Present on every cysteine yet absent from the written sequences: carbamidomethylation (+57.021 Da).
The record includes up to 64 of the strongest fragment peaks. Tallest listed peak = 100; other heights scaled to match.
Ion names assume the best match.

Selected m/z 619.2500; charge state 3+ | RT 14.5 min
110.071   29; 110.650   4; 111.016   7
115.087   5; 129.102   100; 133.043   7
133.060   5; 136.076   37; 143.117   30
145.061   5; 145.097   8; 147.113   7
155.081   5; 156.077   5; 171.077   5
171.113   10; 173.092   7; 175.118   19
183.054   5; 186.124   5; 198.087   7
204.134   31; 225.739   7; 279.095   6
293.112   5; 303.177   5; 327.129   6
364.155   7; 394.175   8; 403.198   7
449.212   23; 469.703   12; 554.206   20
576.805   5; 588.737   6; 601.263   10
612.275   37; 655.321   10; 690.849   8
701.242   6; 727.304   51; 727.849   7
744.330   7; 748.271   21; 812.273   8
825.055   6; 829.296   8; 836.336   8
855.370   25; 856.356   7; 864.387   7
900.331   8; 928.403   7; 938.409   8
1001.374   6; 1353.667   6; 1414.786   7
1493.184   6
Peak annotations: y1-H2O at 129.102, immonium C(cam) at 133.043, immonium Y at 136.076, y1 at 147.113, b5²⁺ at 364.155, y3 at 394.175, b3 at 449.212, b7-H2O²⁺ at 469.703, y4 at 554.206, b4 at 612.275, y5 at 701.242, b5 at 727.304, y6-NH3 at 812.273, y6 at 829.296, y7-CH4SO at 836.336, b6 at 855.370, y7 at 900.331, b7-H2O at 938.409, y8 at 1001.374
Best hit: REYYDQTAQM[Oxidation]CCSK
Reliability: almost certain
Not ruled out: none
Mods: oxidation on M10; Formula: C74H114N22O28S3; Calculated monoisotopic mass: 1854.7335 Da; Mass error: -2.9 ppm; Share of listed intensity explained: 53%; Backbone bonds with an ion: 10 of 13

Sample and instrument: Sample species: Homo sapiens. Conditions of this sample: material: urine; clinical group: healthy; extract: protein fraction (ultrafiltration retentate, digested); fraction: fraction 7-9; method: LC-MS/MS, Q Exactive. Fragmentation technique: HCD.